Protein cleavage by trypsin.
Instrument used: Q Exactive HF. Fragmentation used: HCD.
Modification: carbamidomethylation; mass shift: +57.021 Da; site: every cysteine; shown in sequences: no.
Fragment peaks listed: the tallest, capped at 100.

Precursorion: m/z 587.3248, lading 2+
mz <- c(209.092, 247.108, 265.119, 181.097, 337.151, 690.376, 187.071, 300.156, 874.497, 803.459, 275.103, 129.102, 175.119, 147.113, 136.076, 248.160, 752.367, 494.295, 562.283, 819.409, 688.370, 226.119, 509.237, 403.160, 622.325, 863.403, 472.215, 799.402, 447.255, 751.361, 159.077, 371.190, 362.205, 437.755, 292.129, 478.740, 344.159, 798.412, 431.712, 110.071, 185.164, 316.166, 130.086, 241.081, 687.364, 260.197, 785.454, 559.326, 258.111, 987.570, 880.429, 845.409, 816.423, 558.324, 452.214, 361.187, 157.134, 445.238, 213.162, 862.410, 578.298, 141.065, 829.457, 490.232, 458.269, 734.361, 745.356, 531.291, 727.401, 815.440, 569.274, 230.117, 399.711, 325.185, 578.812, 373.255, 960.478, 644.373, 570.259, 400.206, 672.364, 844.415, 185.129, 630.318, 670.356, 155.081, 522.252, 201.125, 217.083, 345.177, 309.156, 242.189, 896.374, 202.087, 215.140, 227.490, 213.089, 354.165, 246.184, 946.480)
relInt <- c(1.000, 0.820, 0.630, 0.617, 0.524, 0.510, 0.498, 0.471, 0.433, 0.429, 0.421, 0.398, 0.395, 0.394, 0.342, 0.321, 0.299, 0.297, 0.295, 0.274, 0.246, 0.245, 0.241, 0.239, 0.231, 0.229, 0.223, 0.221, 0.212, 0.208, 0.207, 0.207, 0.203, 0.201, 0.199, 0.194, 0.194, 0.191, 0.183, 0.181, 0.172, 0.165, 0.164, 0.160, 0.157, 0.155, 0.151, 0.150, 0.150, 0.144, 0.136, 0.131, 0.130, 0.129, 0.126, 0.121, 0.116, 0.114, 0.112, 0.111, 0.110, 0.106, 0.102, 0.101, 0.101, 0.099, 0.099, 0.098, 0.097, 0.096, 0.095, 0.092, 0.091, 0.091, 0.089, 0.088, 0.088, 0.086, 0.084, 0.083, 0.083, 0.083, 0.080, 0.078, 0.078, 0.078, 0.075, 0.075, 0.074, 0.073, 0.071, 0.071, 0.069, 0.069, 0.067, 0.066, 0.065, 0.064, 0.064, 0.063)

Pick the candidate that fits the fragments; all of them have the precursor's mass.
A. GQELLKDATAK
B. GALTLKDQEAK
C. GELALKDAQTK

Answer: C, GELALKDAQTK. b and y ions matched to peaks: 1 for A, 1 for B and 13 for C.

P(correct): 0.99
Explained peaks: 129.102 (y1-H2O) | 130.086 (y1-NH3) | 147.113 (y1) | 159.077 (a2) | 187.071 (b2) | 248.160 (y2) | 300.156 (b3) | 371.190 (b4) | 437.755 (y8++) | 447.255 (y4) | 494.295 (y9++) | 562.283 (y5) | 578.812 (precursor-NH3++) | 672.364 (y6-H2O) | 690.376 (y6) | 727.401 (b7) | 785.454 (y7-H2O) | 803.459 (y7) | 874.497 (y8)
Probably co-isolated: EYQELM[+15.9949]NTK, 2+, precursor 586.27. Ions: 362.205 (y3) | 509.237 (y4) | 622.325 (y5) | 751.361 (y6)